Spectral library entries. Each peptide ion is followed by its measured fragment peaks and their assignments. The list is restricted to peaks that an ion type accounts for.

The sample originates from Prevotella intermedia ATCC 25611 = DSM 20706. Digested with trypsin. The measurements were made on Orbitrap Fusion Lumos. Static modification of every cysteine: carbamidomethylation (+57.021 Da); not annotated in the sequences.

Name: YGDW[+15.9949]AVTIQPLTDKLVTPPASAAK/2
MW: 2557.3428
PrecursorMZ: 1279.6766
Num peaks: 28
336.119 66 b3
375.130 47 int. GDW[+15.9949]
376.219 62 y4
446.167 72 int. GDW[+15.9949]A
495.256 53 int. PPASAA
538.193 102 b4
544.308 105 y6
555.314 80 int. PLTDK
591.219 77 b5-H2O
609.230 131 b5
623.351 68 y7-H2O
641.362 999 y7
668.395 45 int. PLTDKL
690.287 58 b6-H2O
708.299 97 b6
742.409 293 y8
791.335 78 b7-H2O
841.477 74 y9
904.420 66 b8-H2O
954.558 46 y10
1082.655 81 y11
1103.116 51 y21-H2O++
1298.727 58 y13
1508.865 362 y15
1619.900 122 y16-NH3
1636.917 63 y16
1750.008 49 y17
1851.059 102 y18
Assignment confidence: highly likely